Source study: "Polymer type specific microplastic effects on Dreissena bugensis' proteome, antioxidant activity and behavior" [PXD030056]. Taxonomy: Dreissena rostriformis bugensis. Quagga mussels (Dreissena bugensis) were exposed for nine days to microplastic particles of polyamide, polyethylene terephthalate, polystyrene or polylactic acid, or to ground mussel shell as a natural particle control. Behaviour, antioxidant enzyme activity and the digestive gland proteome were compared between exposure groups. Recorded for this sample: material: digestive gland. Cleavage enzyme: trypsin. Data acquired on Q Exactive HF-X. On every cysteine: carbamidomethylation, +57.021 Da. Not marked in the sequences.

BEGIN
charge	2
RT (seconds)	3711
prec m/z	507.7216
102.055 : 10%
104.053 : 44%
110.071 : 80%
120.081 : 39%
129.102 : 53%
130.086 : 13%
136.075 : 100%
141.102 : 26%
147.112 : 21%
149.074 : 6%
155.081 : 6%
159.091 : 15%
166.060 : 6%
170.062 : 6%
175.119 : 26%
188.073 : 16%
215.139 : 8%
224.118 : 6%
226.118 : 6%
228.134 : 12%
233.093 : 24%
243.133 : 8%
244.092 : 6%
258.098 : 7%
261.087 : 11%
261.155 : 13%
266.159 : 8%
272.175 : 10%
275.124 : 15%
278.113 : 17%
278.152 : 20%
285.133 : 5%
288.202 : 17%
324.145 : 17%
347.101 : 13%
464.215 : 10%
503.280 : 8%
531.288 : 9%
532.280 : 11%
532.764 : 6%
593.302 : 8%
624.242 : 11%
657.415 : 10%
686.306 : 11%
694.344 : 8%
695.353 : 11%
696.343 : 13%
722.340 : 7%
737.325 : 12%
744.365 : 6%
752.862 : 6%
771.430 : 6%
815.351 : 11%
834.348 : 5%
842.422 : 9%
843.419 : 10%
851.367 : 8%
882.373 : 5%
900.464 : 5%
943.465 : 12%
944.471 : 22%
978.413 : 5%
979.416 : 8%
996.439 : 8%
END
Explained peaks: M immonium 104.053 | y1-H2O 129.102 | y1-NH3 130.086 | Y immonium 136.075 | y1 147.112 | b2-NH3 261.087 | b2 278.113 | y2 278.152 | int CAD 347.101 | y4 464.215 | y5 624.242 | y6 737.325 | y7-NH3 834.348 | y7 851.367
Sequences that fit:
#1 YNLCADMK, very high, 99%
PTMs: only the fixed ones
Calculated monoisotopic mass: 1013.4310 Da
Explained intensity: 36%
Bonds covered: 6 of 7
From protein: Sorbitol dehydrogenase (DPMN_113037, A0A9D4KHG1)
Position in protein: 107-114
Observed mass: 1013.429 Da